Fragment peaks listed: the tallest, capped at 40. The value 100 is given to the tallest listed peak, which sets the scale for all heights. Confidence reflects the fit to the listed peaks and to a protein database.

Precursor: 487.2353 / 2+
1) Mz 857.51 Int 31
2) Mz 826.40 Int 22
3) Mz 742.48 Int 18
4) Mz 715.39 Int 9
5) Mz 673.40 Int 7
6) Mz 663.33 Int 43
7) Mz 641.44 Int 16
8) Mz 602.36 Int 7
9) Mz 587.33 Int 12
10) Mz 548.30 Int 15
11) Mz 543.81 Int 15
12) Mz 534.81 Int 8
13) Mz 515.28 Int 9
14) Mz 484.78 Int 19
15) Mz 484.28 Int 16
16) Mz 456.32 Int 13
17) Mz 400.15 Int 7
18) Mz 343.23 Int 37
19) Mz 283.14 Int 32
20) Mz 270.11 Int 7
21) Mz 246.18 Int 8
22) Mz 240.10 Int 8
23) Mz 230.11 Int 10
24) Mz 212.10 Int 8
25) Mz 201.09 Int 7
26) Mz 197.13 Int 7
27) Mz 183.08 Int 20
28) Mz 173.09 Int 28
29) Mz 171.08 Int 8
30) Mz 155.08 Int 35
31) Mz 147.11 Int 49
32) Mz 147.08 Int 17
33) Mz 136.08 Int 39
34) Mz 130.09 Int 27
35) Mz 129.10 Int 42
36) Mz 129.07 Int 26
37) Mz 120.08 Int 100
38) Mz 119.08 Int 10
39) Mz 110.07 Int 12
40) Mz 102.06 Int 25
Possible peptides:
1. FYDSNTVK 0.99
Modified residues: none; Molecular formula: C44H64N10O15; Monoisotopic mass: 972.4553 Da; Mass error: +0.8 ppm; Share of listed intensity explained: 45%; Bond coverage: 5 of 7; Organism: Mus musculus; Measured neutral mass: 972.456 Da
Annotation:
1) Mz 857.51 Int 31 [?]
2) Mz 826.40 Int 22 [y7+]
3) Mz 742.48 Int 18 [?]
4) Mz 715.39 Int 9 [?]
5) Mz 673.40 Int 7 [?]
6) Mz 663.33 Int 43 [y6+]
7) Mz 641.44 Int 16 [?]
8) Mz 602.36 Int 7 [?]
9) Mz 587.33 Int 12 [?]
10) Mz 548.30 Int 15 [y5+]
11) Mz 543.81 Int 15 [?]
12) Mz 534.81 Int 8 [?]
13) Mz 515.28 Int 9 [?]
14) Mz 484.78 Int 19 [?]
15) Mz 484.28 Int 16 [?]
16) Mz 456.32 Int 13 [?]
17) Mz 400.15 Int 7 [?]
18) Mz 343.23 Int 37 [?]
19) Mz 283.14 Int 32 [a2+]
20) Mz 270.11 Int 7 [?]
21) Mz 246.18 Int 8 [y2+]
22) Mz 240.10 Int 8 [?]
23) Mz 230.11 Int 10 [?]
24) Mz 212.10 Int 8 [?]
25) Mz 201.09 Int 7 [?]
26) Mz 197.13 Int 7 [?]
27) Mz 183.08 Int 20 [?]
28) Mz 173.09 Int 28 [?]
29) Mz 171.08 Int 8 [?]
30) Mz 155.08 Int 35 [?]
31) Mz 147.11 Int 49 [y1+]
32) Mz 147.08 Int 17 [?]
33) Mz 136.08 Int 39 [immonium Y]
34) Mz 130.09 Int 27 [y1-NH3+]
35) Mz 129.10 Int 42 [y1-H2O+]
36) Mz 129.07 Int 26 [?]
37) Mz 120.08 Int 100 [immonium F]
38) Mz 119.08 Int 10 [?]
39) Mz 110.07 Int 12 [?]
40) Mz 102.06 Int 25 [?]

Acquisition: The sample is from Mus musculus. Protease used: trypsin. MS2 spectra: HCD, acquired on Orbitrap Exploris 480.